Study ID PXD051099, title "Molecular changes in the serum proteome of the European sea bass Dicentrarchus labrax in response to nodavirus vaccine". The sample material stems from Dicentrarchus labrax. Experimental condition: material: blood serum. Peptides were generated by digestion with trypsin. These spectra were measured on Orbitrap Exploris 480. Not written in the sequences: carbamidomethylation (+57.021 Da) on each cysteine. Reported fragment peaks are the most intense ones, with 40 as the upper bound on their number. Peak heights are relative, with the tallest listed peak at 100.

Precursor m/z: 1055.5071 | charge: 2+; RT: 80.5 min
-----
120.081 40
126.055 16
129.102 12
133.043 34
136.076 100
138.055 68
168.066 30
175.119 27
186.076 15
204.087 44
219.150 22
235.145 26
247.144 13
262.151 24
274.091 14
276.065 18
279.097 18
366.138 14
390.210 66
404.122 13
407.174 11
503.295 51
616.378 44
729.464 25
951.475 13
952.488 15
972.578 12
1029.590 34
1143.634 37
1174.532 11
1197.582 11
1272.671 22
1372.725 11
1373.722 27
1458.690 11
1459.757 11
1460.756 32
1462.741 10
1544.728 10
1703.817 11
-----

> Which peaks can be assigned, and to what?
175.12 (y_1); 262.15 (y_2); 390.21 (y_3); 503.30 (y_4); 616.38 (y_5); 729.46 (y_6); 1029.59 (y_9); 1143.63 (y_10); 1272.67 (y_11); 1373.72 (y_12); 1460.76 (y_13); 247.14 (b_2); 407.17 (b_3); 219.15 (a_2); 276.07 (int. CD); 404.12 (int. CDQ); 120.08 (imm F); 133.04 (imm C(cam))

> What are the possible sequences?
VFCDQSTQ(deam)NGGWLLIQSR
Assignment confidence: probable

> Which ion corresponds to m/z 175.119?
The m/z 175.119 peak is y_1, meaning the last residue (R), charge 1+.

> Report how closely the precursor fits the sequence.
The m/z calculates to 1055.5047, so the error is +2.2 ppm.

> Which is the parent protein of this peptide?
Fibrinogen beta chain (fgb, A0A8C4DSN1), residues 271 to 288.